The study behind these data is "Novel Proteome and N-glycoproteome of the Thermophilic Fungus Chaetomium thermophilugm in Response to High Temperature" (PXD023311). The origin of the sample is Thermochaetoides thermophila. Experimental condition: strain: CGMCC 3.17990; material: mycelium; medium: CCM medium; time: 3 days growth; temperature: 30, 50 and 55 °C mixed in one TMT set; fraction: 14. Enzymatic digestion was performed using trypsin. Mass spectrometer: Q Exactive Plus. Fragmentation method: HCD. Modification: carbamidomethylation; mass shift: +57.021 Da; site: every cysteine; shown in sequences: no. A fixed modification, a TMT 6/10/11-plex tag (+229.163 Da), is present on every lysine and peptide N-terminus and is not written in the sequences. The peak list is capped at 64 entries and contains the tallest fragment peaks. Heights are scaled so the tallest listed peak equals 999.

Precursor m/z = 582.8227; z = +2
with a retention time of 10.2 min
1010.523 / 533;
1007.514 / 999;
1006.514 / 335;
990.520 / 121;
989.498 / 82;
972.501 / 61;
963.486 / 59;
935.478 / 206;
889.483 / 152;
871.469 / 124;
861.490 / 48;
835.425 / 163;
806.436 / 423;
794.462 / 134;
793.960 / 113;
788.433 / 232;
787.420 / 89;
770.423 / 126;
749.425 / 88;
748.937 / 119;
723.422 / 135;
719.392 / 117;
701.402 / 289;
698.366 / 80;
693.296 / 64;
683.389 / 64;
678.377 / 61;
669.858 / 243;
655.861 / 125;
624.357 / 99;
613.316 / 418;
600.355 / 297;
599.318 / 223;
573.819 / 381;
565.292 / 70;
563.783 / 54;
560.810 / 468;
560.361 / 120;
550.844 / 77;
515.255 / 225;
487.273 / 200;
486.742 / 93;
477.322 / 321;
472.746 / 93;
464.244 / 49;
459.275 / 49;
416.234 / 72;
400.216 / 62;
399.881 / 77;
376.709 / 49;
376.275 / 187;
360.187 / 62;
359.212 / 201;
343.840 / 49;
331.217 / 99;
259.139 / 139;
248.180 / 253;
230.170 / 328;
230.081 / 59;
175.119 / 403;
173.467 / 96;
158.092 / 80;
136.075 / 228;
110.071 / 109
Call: EGALTSTTR (0.99)
Modified residues: only the fixed ones
Intensity explained: 36%
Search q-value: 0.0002
Protein: Alpha-1,3-glucosyltransferase (CTHT_0024760, G0S5M1)
Organism: Chaetomium thermophilum
Measured neutral mass: 1163.631 Da
Order taken from the database: none
Ions assigned:
- y1-NH3, 158.09
- y1, 175.12
- intact tag, 230.17
- y2-NH3, 259.14
- a1, 331.22
- b1, 359.21
- y3-NH3, 360.19
- b2, 416.23
- a3, 459.28
- y4, 464.24
- b3, 487.27
- y5, 565.29
- precursor-H2O^2, 573.82
- b4, 600.36
- y6, 678.38
- b5-H2O, 683.39
- b5, 701.40
- b6-H2O, 770.42
- b6, 788.43
- y8, 806.44
- a7, 861.49
- b7-H2O, 871.47
- b7, 889.48
- b8, 990.52